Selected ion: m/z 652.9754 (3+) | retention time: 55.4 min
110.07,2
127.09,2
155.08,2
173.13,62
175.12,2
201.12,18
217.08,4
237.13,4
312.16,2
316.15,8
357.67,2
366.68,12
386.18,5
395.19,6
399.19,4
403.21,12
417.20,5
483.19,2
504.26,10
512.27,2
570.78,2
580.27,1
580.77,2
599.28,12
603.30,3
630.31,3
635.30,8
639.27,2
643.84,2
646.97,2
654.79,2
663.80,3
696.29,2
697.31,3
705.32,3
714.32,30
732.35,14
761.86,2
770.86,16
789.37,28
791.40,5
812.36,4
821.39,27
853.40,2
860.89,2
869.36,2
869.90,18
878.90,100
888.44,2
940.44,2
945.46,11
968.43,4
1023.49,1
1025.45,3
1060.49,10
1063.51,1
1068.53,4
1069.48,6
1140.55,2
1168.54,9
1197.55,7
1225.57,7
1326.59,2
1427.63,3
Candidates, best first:
#1 SLDTITEHDGVGPMTPMR	0.99
Mods: none | Molecular formula: C81H133N23O29S2 | Calculated monoisotopic mass: 1955.9081 Da | Error: -1.9 ppm | Intensity explained: 89% | Bonds covered: 15 of 17 | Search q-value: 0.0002 | Neutral mass: 1955.904 Da | Stretches of unproven order: S1-L2, P16-M17
Peak assignments:
110.07: immonium H
127.09: int GP-CO
155.08: int GP
173.13: a2
175.12: y1
201.12: b2
217.08: int DT
316.15: b3
357.67: y6-H2O(2+)
366.68: y6(2+)
386.18: y3-NH3
395.19: y7(2+)
399.19: b4-H2O
403.21: y3
417.20: b4
504.26: y4
512.27: b5-H2O
599.28: y11(2+)
635.30: y5
646.97: p-H2O(3+)
654.79: y12-H2O(2+)
663.80: y12(2+)
705.32: y13-H2O(2+)
714.32: y13(2+)
732.35: y6
761.86: y14-H2O(2+)
770.86: y14(2+)
789.37: y7
821.39: y15(2+)
869.90: y16-H2O(2+)
878.90: y16(2+)
888.44: y8
945.46: y9
1060.49: y10
1069.48: b10
1140.55: a11
1168.54: b11
1197.55: y11
1225.57: b12
1326.59: y12
1427.63: y13

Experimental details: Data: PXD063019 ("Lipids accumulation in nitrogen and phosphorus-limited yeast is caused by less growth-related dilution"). The study covers Yarrowia lipolytica and Rhodotorula toruloides. Protease used: trypsin. Fragmentation = HCD.